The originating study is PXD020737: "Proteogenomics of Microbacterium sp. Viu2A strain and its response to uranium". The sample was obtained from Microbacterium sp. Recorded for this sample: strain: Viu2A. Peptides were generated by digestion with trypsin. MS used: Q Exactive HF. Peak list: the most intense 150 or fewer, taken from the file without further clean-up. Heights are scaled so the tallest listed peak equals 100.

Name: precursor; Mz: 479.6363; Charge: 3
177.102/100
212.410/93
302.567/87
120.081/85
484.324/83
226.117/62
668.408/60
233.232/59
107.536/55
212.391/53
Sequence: LGVRLELATPVLR
Probability: 0.60
Precursor neutral mass: 1435.887 Da
Explained peaks: y4 at 484.324, b6 at 668.408